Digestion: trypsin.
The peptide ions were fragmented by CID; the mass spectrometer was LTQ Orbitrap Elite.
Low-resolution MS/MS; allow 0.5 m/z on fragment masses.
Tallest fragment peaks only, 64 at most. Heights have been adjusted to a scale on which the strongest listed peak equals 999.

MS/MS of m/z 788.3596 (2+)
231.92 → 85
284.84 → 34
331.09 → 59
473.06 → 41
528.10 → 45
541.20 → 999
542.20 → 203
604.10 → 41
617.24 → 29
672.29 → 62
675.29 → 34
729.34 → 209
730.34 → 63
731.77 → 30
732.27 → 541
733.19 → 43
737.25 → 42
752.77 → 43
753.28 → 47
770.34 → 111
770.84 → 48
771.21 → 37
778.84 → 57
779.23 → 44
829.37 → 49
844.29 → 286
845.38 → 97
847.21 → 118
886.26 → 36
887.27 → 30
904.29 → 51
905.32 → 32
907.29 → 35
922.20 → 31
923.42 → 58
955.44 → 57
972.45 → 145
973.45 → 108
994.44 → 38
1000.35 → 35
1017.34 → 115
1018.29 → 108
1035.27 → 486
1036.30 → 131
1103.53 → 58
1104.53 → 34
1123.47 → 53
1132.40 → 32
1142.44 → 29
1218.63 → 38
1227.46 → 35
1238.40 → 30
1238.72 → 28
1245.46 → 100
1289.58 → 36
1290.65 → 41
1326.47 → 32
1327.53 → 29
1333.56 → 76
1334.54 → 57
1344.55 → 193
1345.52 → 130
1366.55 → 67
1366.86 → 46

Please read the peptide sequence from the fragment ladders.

In neutral form, the 2+ precursor at m/z 788.3596 has a mass of 1574.705 Da.

y fragments, read from the C-terminus, starting with one water and one proton (19.018):
y2 231.92: +212.90 = maybe G + R, or N + V; order not shown
y3 331.09: +99.17 = V
y5 541.20: +210.11 = maybe L/I + P; order not shown
y6 672.29: +131.09 = M
y7 729.34: +57.05 = G
y8 844.29: +114.95 = D
y9 972.45: +128.16 = K/Q
y10 1103.53: +131.08 = M
y11 1218.63: +115.10 = D
y12 1333.56: +114.93 = D
Beyond the last y ion, up to the whole peptide (MH+): 242.15 = maybe E + L/I, or K/Q + N; order not shown

b series, reading in from the N-terminus, initial value a proton (1.007):
b ion 473.06: +472.05 = a gap (residues unknown)
b ion 604.10: +131.04 = M
b ion 732.27: +128.17 = K/Q
b ion 847.21: +114.94 = D
b ion 904.29: +57.08 = G
b ion 1035.27: +130.98 = M
b ion 1132.40: +97.13 = P
b ion 1245.46: +113.06 = L/I
b ion 1344.55: +99.09 = V
MH+ - H2O - last b ion: 213.15 = maybe G + R, or N + V; order not shown

From these steps alone: {242.15}DDM(K/Q)DGMPLV{212.90}. Any L could be I.

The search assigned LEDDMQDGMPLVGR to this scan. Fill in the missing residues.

LE weighs 242.127, for the gap of 242.15.
GR weighs 213.123, for the gap of 212.90.
Total: 1574.707 Da calculated, 1574.705 Da from the precursor.

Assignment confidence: confident, 99%
Ion assignments: 231.92 = y2; 331.09 = y3; 541.20 = y5; 672.29 = y6; 729.34 = y7; 844.29 = y8; 972.45 = y9; 1103.53 = y10; 1218.63 = y11; 1333.56 = y12; 731.77 = y13^2; 473.06 = b4; 604.10 = b5; 732.27 = b6; 847.21 = b7; 904.29 = b8; 1035.27 = b9; 1132.40 = b10; 1245.46 = b11; 1344.55 = b12; 955.44 = y9-NH3; 829.37 = b7-H2O; 886.26 = b8-H2O; 1017.34 = b9-H2O; 1227.46 = b11-H2O; 1326.47 = b12-H2O; 779.23 = parent-H2O^2; 542.20 = y5+i; 730.34 = y7+i; 733.19 = b6+i; 845.38 = y8+i; 905.32 = b8+i; 973.45 = y9+i; 1036.30 = b9+i; 1104.53 = y10+i; 1334.54 = y12+i; 1345.52 = b12+i